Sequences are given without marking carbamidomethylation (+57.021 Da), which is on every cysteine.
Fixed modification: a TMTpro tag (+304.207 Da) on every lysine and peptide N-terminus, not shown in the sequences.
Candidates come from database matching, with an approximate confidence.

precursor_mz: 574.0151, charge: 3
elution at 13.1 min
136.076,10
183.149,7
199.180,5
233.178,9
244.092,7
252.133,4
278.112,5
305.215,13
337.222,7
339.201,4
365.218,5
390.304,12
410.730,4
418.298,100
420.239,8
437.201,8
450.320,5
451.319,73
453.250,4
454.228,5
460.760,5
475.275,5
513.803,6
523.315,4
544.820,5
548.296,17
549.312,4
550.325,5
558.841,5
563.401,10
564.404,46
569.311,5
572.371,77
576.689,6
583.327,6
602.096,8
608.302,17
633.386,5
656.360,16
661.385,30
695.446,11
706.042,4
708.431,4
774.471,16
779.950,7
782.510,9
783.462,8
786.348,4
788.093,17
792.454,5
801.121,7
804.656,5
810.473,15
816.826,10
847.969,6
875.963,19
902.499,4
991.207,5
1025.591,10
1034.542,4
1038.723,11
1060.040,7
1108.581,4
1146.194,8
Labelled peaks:
m/z 244.092: int. QD
m/z 252.133: int. PGP
m/z 305.215: cleaved tag
m/z 339.201: int. PLQ
m/z 365.218: int. PGPL
m/z 390.304: a1
m/z 418.298: b1
m/z 451.319: y1
m/z 454.228: int. PLQD
m/z 460.760: y5-H2O^2
m/z 564.404: y2
m/z 572.371: b3
m/z 608.302: int. PGPLQD
m/z 695.446: y3
m/z 782.510: b5
m/z 792.454: y4-H2O
m/z 810.473: y4
m/z 1025.591: b7
Best match: LPGPLQDMLK (99%)
Theoretical neutral mass: 1719.0250 Da; Precursor error: -0.9 ppm; Explained intensity: 54%; Cleavages seen: 7 of 9; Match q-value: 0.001; Observed mass: 1719.023 Da

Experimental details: The analysed material came from Homo sapiens. Experimental condition: run type: fraction series; material: spinal cord tissue; extract: high-pH reversed-phase peptide fraction; fraction: 25. Digestion was done with trypsin. Mass spectrometer: Orbitrap Astral. Fragmentation method: HCD.